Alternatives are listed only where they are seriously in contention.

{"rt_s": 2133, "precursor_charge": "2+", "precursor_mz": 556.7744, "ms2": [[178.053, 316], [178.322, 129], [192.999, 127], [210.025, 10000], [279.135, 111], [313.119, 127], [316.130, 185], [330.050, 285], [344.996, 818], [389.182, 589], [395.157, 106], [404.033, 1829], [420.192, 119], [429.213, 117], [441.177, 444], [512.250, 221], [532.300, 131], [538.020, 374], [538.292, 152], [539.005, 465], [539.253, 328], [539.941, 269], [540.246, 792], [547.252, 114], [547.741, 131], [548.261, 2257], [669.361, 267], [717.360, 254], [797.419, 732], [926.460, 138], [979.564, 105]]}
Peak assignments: [(669.361, "y(5)"), (797.419, "y(6)"), (926.460, "y(7)"), (316.130, "b(2)"), (548.261, "prec-NH3++")]
Sequence: WEQFFIDK
Certainty: fairly high
PTMs: none; Monoisotopic mass: 1111.5338 Da; Mass error: +0.4 ppm; Explained intensity: 16%; Order taken from the database: F4-K8

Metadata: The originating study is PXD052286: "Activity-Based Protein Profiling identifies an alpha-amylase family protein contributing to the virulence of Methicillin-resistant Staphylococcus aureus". The sample is from Staphylococcus aureus. Sample conditions: strain: USA300 JE2; material: cells; medium: tryptic soy agar with 100 mM MgCl2; time: 24 h growth; extract: streptavidin enrichment of probe-labelled proteins. Enzyme: trypsin. Acquired on LTQ Orbitrap with CID.